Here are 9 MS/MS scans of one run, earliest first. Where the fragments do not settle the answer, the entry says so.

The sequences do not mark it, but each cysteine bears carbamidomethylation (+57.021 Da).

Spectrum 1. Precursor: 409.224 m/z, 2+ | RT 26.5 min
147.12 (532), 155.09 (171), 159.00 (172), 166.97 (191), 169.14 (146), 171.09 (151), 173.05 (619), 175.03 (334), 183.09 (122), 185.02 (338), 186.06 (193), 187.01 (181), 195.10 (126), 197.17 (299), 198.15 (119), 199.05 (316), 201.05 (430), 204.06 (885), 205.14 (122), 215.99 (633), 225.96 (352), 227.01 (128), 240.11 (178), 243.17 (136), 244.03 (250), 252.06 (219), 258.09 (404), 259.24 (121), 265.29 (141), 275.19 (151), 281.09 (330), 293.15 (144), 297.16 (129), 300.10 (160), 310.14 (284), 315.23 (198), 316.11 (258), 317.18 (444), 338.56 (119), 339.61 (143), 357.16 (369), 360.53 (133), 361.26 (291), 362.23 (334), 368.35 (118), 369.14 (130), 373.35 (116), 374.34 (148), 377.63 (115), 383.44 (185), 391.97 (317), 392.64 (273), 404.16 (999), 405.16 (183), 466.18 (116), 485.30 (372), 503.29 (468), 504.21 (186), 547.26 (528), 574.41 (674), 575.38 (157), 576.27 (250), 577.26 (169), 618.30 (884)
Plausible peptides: {"NEAVSIGK": 0.90}
Formula: C34H60N10O13
Calculated mass: 816.4341 Da
Taxon: Filifactor alocis
Measured neutral mass: 816.433 Da
Peak identities: 147.12 = y1 | 204.06 = y2 | 215.99 = a2 | 244.03 = b2 | 297.16 = b3-H2O | 315.23 = b3 | 317.18 = y3 | 404.16 = y4 | 405.16 = y4 isotope | 503.29 = y5 | 504.21 = y5 isotope | 574.41 = y6 | 575.38 = y6 isotope

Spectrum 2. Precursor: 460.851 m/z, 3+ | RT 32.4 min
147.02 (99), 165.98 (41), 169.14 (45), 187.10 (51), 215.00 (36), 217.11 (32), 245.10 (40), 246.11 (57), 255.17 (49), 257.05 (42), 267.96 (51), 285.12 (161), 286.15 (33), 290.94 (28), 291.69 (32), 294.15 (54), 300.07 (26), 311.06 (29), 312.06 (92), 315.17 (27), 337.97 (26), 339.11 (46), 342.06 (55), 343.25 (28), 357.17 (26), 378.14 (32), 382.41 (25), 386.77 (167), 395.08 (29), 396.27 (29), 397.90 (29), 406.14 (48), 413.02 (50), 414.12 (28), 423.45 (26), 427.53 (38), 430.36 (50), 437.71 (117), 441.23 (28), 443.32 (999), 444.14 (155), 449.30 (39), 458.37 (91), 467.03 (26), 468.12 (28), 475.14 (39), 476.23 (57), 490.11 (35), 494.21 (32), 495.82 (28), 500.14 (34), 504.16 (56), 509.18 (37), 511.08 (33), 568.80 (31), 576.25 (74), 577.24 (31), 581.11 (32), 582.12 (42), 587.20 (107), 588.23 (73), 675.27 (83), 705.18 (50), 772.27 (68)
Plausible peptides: none found
Measured neutral mass: 1379.531 Da

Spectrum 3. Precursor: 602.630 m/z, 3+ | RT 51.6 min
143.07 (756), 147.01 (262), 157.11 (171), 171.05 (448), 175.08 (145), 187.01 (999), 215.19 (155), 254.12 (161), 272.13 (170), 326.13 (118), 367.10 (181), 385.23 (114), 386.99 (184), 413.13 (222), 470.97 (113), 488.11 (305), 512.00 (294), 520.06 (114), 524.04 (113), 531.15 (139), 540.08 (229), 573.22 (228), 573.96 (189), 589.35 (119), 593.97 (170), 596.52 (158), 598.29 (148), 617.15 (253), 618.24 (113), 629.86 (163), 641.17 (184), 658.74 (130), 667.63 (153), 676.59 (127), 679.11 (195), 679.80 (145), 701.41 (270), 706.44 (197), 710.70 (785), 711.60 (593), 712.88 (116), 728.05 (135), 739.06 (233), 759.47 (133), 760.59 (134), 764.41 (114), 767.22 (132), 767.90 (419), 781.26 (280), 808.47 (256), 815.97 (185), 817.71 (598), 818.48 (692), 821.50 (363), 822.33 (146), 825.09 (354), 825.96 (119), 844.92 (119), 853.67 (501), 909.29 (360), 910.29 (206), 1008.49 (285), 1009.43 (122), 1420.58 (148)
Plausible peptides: no peptide assigned
Measured neutral mass: 1804.868 Da

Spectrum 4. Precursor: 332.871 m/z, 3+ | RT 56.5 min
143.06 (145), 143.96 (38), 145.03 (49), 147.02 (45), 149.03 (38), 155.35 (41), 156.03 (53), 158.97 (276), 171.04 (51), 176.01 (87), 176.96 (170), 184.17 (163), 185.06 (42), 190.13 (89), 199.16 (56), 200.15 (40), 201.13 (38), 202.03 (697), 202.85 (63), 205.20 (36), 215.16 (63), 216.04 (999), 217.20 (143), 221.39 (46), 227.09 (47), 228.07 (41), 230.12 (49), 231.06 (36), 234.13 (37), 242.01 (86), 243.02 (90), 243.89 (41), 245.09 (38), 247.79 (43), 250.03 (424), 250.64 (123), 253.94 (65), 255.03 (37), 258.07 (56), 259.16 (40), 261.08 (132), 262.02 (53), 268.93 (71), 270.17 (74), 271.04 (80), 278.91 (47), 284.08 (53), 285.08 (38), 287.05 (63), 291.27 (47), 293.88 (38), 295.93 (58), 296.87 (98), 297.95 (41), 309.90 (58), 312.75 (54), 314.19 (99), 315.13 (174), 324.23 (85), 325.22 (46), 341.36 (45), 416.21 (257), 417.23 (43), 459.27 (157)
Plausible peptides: not identified
Measured neutral mass: 995.591 Da

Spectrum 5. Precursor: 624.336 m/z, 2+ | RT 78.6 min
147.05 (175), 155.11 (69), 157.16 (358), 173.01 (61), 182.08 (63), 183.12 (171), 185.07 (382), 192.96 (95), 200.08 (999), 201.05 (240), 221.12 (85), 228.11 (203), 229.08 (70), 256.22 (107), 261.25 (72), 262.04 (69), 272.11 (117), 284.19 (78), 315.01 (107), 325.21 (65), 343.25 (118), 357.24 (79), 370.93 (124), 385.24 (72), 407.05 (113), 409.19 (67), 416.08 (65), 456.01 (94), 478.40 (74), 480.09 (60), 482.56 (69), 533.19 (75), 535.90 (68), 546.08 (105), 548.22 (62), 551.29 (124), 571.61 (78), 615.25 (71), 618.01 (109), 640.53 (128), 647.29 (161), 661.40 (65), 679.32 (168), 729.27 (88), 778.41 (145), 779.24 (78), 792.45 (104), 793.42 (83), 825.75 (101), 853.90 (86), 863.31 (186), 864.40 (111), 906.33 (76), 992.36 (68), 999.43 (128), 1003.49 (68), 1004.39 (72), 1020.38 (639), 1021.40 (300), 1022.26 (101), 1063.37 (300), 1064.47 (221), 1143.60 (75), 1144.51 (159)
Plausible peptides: {"NINQLEEFLK": 0.85}
Formula: C56H90N14O18
Calculated mass: 1246.6558 Da
Taxon: Filifactor alocis
Measured neutral mass: 1246.657 Da
Peak identities: 147.05 = y1 | 200.08 = a2 | 228.11 = b2 | 325.21 = b3-NH3 | 615.25 = p-H2O++ | 647.29 = y5-H2O | 778.41 = y6 | 779.24 = y6 isotope | 906.33 = y7 | 1003.49 = y8-NH3 | 1020.38 = y8 | 1021.40 = y8 isotope

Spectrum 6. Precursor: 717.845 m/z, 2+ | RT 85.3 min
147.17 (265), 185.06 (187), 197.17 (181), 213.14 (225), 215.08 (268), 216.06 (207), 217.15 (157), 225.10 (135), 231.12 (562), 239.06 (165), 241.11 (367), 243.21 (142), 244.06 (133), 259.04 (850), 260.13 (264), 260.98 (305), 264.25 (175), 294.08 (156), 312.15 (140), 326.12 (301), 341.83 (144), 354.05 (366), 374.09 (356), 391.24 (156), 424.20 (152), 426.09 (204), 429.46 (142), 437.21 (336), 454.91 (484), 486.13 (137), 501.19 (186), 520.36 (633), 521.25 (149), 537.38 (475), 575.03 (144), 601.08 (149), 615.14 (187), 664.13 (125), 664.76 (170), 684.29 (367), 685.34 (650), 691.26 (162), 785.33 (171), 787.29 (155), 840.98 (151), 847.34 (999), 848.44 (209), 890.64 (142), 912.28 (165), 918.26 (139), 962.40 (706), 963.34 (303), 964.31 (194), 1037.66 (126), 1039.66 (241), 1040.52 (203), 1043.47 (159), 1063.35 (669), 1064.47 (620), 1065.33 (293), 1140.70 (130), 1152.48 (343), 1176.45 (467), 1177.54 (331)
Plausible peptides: no peptide assigned
Measured neutral mass: 1433.675 Da

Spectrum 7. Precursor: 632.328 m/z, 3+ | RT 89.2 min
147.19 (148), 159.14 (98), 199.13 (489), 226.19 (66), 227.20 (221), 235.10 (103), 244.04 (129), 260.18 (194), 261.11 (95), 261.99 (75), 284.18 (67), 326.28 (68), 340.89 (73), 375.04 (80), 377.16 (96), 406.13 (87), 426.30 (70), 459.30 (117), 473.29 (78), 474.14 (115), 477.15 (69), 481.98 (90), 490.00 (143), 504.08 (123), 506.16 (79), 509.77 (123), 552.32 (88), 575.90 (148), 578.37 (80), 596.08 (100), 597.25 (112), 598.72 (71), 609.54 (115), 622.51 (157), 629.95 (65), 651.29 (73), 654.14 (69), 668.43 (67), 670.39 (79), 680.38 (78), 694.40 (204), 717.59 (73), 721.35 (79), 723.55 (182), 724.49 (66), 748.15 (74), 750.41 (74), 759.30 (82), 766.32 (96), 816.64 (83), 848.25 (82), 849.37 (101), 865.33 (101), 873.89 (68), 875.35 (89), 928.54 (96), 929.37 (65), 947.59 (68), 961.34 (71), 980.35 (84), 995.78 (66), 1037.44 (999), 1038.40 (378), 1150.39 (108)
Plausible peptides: none found
Measured neutral mass: 1893.962 Da

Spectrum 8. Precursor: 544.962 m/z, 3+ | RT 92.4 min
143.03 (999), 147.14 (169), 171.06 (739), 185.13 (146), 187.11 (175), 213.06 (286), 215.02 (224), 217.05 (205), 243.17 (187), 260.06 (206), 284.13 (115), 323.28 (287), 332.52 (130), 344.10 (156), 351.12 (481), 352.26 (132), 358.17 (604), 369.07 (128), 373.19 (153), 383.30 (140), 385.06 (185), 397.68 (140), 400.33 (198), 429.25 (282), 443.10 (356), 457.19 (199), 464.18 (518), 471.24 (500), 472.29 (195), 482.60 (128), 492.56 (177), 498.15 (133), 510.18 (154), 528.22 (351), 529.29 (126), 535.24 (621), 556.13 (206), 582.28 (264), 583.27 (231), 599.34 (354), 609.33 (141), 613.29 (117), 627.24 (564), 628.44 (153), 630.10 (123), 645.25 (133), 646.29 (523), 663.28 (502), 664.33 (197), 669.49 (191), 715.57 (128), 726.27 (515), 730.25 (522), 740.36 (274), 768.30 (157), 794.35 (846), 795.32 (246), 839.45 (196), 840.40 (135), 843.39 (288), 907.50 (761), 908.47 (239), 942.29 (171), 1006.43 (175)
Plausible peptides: unassigned
Measured neutral mass: 1631.864 Da

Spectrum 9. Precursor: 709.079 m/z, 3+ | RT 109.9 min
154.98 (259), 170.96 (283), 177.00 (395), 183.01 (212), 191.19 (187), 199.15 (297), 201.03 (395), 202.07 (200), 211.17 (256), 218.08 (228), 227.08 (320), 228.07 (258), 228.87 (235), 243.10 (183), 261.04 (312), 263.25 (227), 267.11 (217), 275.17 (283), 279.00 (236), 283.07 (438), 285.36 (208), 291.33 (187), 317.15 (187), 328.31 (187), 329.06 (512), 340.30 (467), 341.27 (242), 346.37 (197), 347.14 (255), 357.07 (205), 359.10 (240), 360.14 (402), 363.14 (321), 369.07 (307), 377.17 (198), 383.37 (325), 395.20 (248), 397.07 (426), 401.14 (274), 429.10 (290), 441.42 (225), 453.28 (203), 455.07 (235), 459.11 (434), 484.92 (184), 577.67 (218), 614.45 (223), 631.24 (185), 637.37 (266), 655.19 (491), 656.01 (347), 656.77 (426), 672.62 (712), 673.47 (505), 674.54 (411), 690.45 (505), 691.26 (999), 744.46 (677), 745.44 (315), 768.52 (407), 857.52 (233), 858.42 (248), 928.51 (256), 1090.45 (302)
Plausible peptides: no confident match
Measured neutral mass: 2124.215 Da

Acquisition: The sample under study is from Filifactor alocis. The study compares the whole proteomes of a Filifactor alocis reference strain and nine clinical oral isolates by label-free quantification, in triplicate cultures per strain. Strains carrying the RTX toxin gene ftxA are compared with strains lacking it. Plate-grown cells (FAA, anaerobic, 3 days) suspended in PBS, digested with PreOmics iST kit; nano-LC C18 (EASY-Spray) 110 min gradient, Orbitrap Fusion DDA, HCD ion trap MS/MS; pooled reference sample for Progenesis label-free quantification. Recorded for this sample: material: cells; medium: fastidious anaerobe agar; time: 3 days; extract: tryptic digest (PreOmics iST). Proteins were proteolysed with trypsin. Peptides were fragmented with HCD and the spectra were recorded on Orbitrap Fusion. Fragment masses are of low resolution, good to about 0.5 m/z.